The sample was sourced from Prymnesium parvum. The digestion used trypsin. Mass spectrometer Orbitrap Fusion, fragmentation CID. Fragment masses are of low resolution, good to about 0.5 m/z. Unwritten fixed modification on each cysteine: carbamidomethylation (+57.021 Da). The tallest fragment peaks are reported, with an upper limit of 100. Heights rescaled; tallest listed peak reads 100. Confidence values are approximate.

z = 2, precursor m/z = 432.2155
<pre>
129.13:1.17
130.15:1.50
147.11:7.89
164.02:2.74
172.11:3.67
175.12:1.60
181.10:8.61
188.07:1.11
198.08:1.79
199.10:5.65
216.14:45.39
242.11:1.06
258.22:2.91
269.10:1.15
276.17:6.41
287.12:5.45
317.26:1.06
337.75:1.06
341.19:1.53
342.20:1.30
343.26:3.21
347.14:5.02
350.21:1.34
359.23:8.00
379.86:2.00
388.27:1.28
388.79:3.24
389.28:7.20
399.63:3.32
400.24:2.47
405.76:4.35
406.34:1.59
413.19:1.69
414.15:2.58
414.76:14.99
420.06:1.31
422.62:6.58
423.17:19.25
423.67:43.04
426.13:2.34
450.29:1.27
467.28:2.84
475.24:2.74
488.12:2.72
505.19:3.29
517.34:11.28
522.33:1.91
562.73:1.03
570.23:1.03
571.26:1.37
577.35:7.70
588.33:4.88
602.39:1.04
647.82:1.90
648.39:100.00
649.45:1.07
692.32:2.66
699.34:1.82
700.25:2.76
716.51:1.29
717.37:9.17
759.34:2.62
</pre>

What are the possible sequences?
SQMQLEK
Est. probability: 99%

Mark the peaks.
147.11 [y(1)], 199.10 [b(2)-NH3], 216.14 [b(2)], 258.22 [y(2)-H2O], 276.17 [y(2)], 347.14 [b(3)], 388.79 [y(6)^2+], 389.28 [y(3)], 423.67 [prec-H2O^2+], 475.24 [b(4)], 517.34 [y(4)], 588.33 [b(5)], 648.39 [y(5)], 649.45 [y(5) isotope], 700.25 [b(6)-NH3], 717.37 [b(6)], 759.34 [y(6)-NH3]

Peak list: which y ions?
y1, y2, y3, y4, y5 and y6.

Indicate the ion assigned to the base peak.
The peak at m/z 648.39 belongs to y(5), i.e. the last 5 residues (MQLEK), charge 1+.

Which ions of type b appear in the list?
b2, b3, b4, b5 and b6.

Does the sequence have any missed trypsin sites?
No.